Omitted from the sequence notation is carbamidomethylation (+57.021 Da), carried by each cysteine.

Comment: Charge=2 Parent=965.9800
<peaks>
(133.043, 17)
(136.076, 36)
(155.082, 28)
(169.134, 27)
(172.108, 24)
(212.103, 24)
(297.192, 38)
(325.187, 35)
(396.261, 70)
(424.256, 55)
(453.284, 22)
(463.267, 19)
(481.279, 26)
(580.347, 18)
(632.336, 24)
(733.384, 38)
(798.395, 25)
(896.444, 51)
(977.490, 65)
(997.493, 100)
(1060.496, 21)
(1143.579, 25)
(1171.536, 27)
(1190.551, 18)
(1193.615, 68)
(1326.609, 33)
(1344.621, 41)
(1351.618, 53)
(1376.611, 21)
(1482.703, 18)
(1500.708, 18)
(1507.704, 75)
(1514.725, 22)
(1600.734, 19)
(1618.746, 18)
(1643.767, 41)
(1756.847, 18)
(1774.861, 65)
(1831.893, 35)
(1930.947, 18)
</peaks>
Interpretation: VGPGLGVYQFDHETLGEL
Match confidence: 90%
Next best: none
Calculated monoisotopic mass: 1929.9472 Da
Precursor error: -0.9 ppm
Intensity explained: 49%
Cleavages seen: 8 of 17
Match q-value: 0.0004
Protein match: Ferritin (NEMVEDRAFT_v1g191126, A7SLM6)
Position in protein: 154-171
Species: Nematostella vectensis
Annotation:
y7: 798.395
y9: 1060.496
y11: 1351.618
y13: 1507.704
y16: 1774.861
y17: 1831.893
b5: 424.256
b6: 481.279
b7: 580.347
b14: 1500.708
y10-NH3: 1171.536
y16-H2O: 1756.847
b6-H2O: 463.267
b14-H2O: 1482.703
a5: 396.261
a6: 453.284
precursor: 1930.947
int(GPG): 212.103
int(GPGL): 325.187
Y immonium: 136.076

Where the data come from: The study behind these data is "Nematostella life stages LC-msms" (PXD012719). The sample is from Nematostella vectensis. Digestion protease: trypsin. Instrument for these spectra: Q Exactive. Charge deconvolution was applied to those fragments whose charge was readable.